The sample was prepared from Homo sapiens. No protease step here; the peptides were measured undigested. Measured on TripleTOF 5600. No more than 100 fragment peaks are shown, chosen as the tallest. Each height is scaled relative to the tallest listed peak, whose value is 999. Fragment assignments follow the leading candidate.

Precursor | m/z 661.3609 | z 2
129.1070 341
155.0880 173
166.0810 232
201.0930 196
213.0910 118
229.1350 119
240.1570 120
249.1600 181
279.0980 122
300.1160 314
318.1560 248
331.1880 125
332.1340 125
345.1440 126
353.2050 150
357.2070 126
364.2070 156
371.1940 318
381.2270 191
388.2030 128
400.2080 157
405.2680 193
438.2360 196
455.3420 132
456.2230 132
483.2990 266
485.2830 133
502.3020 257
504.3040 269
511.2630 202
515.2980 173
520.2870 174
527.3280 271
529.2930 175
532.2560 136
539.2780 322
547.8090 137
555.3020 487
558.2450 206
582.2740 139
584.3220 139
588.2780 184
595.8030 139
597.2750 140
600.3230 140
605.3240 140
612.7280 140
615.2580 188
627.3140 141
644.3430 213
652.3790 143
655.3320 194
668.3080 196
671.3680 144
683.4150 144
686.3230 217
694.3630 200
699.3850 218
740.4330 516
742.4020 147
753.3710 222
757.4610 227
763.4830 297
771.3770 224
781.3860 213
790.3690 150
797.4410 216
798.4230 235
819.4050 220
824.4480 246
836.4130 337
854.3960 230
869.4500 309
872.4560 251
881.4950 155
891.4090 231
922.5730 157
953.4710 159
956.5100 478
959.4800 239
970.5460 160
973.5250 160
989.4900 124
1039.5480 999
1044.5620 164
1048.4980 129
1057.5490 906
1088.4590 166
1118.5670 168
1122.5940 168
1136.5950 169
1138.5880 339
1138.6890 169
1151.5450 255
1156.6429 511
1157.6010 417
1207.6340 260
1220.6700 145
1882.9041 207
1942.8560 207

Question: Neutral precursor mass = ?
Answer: M = (m/z − 1.00728) × 2 = 1320.707 Da.

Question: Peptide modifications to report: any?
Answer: No modifications to list.

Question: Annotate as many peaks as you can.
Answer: 166.0810 [y1] | 582.2740 [y5] | 1039.5480 [y10] | 1136.5950 [y11] | 483.2990 [b5] | 584.3220 [b6] | 740.4330 [b8] | 956.5100 [b10] | 1057.5490 [b11] | 529.2930 [b11^2+] | 1156.6429 [b12] | 1118.5670 [y11-H2O] | 520.2870 [b11-H2O^2+] | 1138.5880 [b12-H2O]

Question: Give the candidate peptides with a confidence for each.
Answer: GKPVTTGVSETVF 0.99

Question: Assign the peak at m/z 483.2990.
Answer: That peak, m/z 483.2990, is b5: the first 5 residues (GKPVT), charge 1+.

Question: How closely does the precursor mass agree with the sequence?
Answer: The computed m/z is 661.3535; the error is therefore +11.1 ppm.